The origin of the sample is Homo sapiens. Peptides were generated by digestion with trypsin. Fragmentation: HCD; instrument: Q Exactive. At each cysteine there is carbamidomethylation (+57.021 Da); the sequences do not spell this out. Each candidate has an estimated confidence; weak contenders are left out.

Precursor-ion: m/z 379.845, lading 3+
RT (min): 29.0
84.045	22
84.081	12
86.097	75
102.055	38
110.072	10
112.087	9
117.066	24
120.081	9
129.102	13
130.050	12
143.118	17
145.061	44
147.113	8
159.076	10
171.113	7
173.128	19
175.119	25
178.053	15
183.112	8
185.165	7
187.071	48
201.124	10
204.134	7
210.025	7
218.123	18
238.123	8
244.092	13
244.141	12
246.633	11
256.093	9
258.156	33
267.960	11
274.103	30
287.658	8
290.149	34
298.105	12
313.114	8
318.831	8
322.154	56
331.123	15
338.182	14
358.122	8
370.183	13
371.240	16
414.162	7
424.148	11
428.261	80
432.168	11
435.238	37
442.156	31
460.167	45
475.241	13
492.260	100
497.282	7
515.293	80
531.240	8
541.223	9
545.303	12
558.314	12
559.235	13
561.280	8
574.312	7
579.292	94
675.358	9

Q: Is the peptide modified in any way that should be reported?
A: Yes, as follows: oxidation on M10.

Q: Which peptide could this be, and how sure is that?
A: SGEGEVSGLM[+15.9949]R
Estimated confidence: 0.99

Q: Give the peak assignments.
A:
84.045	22 [E-H2O immonium]
84.081	12 [none]
86.097	75 [L/I immonium]
102.055	38 [E immonium]
110.072	10 [none]
112.087	9 [R-NH3 immonium]
117.066	24 [a2+]
120.081	9 [none]
129.102	13 [none]
130.050	12 [none]
143.118	17 [GL-CO internal]
145.061	44 [b2+]
147.113	8 [none]
159.076	10 [GE-CO internal]
171.113	7 [GL internal]
173.128	19 [none]
175.119	25 [y1+]
178.053	15 [none]
183.112	8 [none]
185.165	7 [none]
187.071	48 [GE internal]
201.124	10 [none]
204.134	7 [none]
210.025	7 [none]
218.123	18 [y3++]
238.123	8 [y4-NH3++]
244.092	13 [GEG internal]
244.141	12 [none]
246.633	11 [y4++]
256.093	9 [b3-H2O+]
258.156	33 [y2-CH4SO+]
267.960	11 [none]
274.103	30 [b3+]
287.658	8 [none]
290.149	34 [y5++]
298.105	12 [none]
313.114	8 [b4-H2O+]
318.831	8 [none]
322.154	56 [y2+]
331.123	15 [b4+]
338.182	14 [none]
358.122	8 [none]
370.183	13 [none]
371.240	16 [y3-CH4SO+]
414.162	7 [none]
424.148	11 [none]
428.261	80 [y4-CH4SO+]
432.168	11 [none]
435.238	37 [y3+]
442.156	31 [b5-H2O+]
460.167	45 [b5+]
475.241	13 [none]
492.260	100 [y4+]
497.282	7 [none]
515.293	80 [y5-CH4SO+]
531.240	8 [a6+]
541.223	9 [b6-H2O+]
545.303	12 [none]
558.314	12 [none]
559.235	13 [b6+]
561.280	8 [y5-H2O+]
574.312	7 [none]
579.292	94 [y5+]
675.358	9 [none]

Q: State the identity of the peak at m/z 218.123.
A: The peak at m/z 218.123 is y3++: the last 3 residues (LMR), charge 2+.

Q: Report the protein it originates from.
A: Transcription intermediary factor 1-beta (TRIM28, Q13263), residues 473 to 483.

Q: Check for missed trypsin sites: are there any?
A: None were missed.

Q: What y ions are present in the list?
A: y1, y2, y3, y4 and y5.